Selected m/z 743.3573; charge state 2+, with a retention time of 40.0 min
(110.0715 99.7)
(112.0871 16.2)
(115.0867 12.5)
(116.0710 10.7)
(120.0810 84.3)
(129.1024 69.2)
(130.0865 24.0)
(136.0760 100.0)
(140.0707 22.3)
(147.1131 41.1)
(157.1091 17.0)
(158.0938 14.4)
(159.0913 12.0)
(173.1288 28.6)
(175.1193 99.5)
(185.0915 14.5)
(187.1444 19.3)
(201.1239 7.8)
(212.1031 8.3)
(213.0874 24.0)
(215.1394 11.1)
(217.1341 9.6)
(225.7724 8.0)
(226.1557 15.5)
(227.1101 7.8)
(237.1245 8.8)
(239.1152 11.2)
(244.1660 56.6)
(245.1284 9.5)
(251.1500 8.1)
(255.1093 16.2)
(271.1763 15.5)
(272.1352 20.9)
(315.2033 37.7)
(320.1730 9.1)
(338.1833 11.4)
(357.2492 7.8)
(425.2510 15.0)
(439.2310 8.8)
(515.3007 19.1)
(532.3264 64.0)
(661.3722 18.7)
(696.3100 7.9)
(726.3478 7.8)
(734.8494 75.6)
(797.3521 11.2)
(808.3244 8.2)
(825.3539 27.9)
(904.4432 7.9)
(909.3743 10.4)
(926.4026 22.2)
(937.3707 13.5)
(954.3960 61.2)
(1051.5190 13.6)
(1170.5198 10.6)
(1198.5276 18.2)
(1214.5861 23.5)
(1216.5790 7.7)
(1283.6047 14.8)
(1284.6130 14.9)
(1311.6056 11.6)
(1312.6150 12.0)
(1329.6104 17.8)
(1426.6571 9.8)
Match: RDYFNEEPFLR (confident, 99%)
PTMs: none; Molecular formula: C68H96N18O20; Precursor mass error: -3.2 ppm; Backbone bonds with an ion: 9 of 10; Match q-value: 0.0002; Residues whose order the peaks leave open: P8-F9
Peak annotations:
y(1)	175.1193
y(4)	532.3264
y(5)	661.3722
y(7)	904.4432
y(8)	1051.5190
y(9)	1214.5861
y(10)	1329.6104
b(2)	272.1352
b(5)	696.3100
b(6)	825.3539
b(7)	954.3960
b(9)	1198.5276
b(10)	1311.6056
y(1)-H2O	157.1091
y(1)-NH3	158.0938
y(2)-NH3	271.1763
y(4)-NH3	515.3007
b(2)-NH3	255.1093
b(6)-NH3	808.3244
b(7)-NH3	937.3707
a(7)	926.4026
a(9)	1170.5198
a(10)	1283.6047
parent-NH3(2+)	734.8494
internal PF-CO	217.1341
internal PF	245.1284
imm. R-NH3	112.0871
imm. F	120.0810
imm. Y	136.0760
a(10) M+1	1284.6130
b(10) M+1	1312.6150

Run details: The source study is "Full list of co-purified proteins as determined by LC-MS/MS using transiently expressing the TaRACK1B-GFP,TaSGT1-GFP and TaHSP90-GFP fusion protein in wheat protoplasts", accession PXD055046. organism=Triticum aestivum. Sample details: material: protoplasts; genotype: transient expression of TaSGT1-GFP; treatment: bait TaSGT1-GFP; time: 16 h after transfection; extract: immunoprecipitation eluate. The digestion used trypsin. Fragmentation = HCD.